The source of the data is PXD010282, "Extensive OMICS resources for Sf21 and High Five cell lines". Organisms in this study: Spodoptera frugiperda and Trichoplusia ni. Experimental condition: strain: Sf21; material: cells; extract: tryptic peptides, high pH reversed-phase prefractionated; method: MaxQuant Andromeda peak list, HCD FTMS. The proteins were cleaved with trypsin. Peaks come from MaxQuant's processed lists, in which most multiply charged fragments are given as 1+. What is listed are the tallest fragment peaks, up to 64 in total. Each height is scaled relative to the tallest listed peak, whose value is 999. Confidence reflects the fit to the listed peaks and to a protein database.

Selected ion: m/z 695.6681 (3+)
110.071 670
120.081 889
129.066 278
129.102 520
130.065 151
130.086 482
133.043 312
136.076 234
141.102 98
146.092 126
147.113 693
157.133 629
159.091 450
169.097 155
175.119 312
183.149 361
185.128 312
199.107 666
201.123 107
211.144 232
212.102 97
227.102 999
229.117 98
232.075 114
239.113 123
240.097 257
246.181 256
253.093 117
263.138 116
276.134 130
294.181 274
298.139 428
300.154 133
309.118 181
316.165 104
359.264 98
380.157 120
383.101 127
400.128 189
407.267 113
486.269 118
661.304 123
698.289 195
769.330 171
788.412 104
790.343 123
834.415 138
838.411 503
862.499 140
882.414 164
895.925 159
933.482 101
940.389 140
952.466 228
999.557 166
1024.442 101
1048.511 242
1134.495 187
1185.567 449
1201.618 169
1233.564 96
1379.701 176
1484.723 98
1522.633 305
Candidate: QQC(cam)ALDALHDVC(cam)EWLVK
Probability correct: 99%
Other possibilities: none
Elemental formula: C90H141N25O28S2
Precursor error: +0.3 ppm
Matched intensity: 39%
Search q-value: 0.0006
Order not shown by the fragments: Q1-L5, D6-L8, C12-W14
Fragment ions:
147.113  y1
246.181  y2
359.264  y3
834.415  y6
933.482  y7
1048.511  y8
1185.567  y9
1484.723  y12
129.102  y1-H2O
130.086  y1-NH3
239.113  b2-H2O
240.097  b2-NH3
400.128  b3-NH3
698.289  b6-H2O
769.330  b7-H2O
882.414  b8-H2O
1134.495  b10-H2O
1233.564  b11-H2O
1522.633  b13-H2O
300.154  int ALD
110.071  imm(H)
133.043  imm(C(cam))
159.091  imm(W)